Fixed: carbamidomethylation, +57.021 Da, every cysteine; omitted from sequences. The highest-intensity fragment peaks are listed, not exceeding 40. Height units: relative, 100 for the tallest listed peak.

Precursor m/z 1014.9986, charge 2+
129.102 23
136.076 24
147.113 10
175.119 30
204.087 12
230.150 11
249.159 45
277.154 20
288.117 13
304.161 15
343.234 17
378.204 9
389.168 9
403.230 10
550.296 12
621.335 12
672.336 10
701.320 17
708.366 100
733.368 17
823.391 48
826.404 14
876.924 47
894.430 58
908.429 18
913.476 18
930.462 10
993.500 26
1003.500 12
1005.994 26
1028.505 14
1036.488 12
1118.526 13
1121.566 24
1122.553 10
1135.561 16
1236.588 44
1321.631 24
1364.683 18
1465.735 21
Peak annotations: {"y_1 +R": 175.119, "y_2 +E": 304.161, "y_3 +V": 403.230, "y_4 +F": 550.296, "y_5 +A": 621.335, "y_6 +S": 708.366, "y_7 +N(deam)": 823.391, "y_8 +A": 894.430, "y_9 +V": 993.500, "y_10 +Q": 1121.566, "y_11 +D": 1236.588, "y_12 +K": 1364.683, "y_13 +T": 1465.735, "y_13^2": 733.368, "y_15^2 +GE": 826.404, "y_16^2 +T": 876.924, "b_2 +YI": 277.154, "b_3 +T": 378.204, "b_8": 908.429, "b_9 +Q": 1036.488, "b_10 +V": 1135.561, "b_12 +AN(deam)": 1321.631, "b_10-NH3": 1118.526, "a_2": 249.159, "p-H2O^2": 1005.994, "int. TK": 230.150, "int. TGE": 288.117, "int. TGET": 389.168, "imm(Y)": 136.076}
Candidate peptides:
#1 YITGETKDQVAN(deam)SAFVER | 99%
PTMs: deamidation on N12
Mass error: +1.3 ppm
Matched intensity: 83%
Cleavages seen: 15 of 17
Protein match: Heat shock protein HSP 90-alpha (HSP90AA1, P07900)
Location: 493-510
Precursor neutral mass: 2027.983 Da

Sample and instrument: Material from Homo sapiens was analysed. The sample: material: ejaculated spermatozoa. Fragmentation method: HCD.